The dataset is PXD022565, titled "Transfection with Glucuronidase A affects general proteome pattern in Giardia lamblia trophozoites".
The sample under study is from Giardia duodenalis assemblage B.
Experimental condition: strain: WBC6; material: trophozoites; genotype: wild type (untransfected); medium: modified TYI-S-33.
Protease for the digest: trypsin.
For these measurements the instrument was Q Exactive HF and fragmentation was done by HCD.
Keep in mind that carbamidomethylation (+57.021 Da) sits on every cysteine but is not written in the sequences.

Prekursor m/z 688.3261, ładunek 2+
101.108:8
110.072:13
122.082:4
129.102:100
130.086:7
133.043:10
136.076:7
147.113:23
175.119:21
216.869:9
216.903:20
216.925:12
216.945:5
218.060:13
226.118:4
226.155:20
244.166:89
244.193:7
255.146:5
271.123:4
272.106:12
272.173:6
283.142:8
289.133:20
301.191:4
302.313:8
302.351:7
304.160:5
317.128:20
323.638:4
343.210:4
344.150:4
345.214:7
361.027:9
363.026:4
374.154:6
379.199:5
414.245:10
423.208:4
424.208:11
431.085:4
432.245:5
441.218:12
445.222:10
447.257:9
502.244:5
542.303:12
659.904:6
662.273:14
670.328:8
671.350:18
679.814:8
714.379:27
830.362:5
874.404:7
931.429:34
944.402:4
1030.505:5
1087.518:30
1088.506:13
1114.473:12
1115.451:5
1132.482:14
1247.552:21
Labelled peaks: a1 101.11 | y1-18 129.10 | y1-17 130.09 | immonium C(cam) 133.04 | y1 147.11 | internal-CG 218.06 | y2-18 226.16 | y2 244.17 | b2-18 271.12 | b2-17 272.11 | internal-PAN 283.14 | b2 289.13 | internal-CGV 317.13 | y3 345.21 | y4 432.25 | b4 445.22 | b5 502.24 | b6 662.27 | p-17^2 679.81 | y7 714.38 | b8 830.36 | y8 874.40 | y9 931.43 | b9 944.40 | y10 1030.51 | y11 1087.52 | b11-18 1114.47 | b11-17 1115.45 | b11 1132.48 | y12 1247.55
Candidate peptides:
1. KCGVGCPANSTPK, 99%
Mods: only the fixed ones
Theoretical neutral mass: 1374.6384 Da
Matched intensity: 66%
Cleavages seen: 11 of 12
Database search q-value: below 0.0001